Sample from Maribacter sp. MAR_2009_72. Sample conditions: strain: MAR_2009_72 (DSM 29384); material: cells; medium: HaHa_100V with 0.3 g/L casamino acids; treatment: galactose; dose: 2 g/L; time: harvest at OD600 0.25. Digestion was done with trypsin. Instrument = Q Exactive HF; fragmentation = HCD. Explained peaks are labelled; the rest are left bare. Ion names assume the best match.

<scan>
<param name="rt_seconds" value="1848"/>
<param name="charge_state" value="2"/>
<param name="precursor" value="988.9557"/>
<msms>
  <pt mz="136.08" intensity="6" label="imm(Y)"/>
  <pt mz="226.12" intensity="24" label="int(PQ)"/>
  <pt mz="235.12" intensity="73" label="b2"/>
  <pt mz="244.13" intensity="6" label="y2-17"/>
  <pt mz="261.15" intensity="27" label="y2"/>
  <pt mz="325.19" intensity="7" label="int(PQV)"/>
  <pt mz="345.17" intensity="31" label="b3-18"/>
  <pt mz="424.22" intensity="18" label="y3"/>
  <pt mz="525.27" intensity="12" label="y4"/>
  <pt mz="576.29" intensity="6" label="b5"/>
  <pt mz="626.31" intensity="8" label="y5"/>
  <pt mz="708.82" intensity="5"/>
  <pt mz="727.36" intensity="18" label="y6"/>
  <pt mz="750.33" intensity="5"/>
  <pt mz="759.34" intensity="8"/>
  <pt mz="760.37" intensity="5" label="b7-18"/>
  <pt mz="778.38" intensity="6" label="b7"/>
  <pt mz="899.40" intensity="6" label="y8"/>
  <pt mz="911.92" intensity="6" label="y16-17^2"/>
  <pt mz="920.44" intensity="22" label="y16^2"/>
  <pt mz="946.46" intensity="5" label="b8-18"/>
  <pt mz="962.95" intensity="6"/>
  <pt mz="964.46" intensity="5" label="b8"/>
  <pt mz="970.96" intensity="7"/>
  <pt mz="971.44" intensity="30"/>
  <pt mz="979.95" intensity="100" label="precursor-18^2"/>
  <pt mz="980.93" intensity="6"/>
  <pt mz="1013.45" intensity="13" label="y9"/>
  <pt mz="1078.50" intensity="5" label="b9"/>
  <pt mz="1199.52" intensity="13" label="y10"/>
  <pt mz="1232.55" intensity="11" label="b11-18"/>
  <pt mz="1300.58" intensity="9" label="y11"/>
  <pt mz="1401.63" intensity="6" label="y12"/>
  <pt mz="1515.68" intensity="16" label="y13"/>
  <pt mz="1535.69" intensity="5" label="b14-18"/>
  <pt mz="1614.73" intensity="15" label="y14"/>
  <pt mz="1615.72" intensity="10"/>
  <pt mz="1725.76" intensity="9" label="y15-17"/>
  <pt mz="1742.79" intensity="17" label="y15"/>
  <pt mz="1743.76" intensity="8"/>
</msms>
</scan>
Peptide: HPQVNTTWNGDTTTYNK (0.99)
Mods: none | Elemental formula: C85H125N25O30 | Calculated mass: 1975.9024 Da | Bonds covered: 14 of 16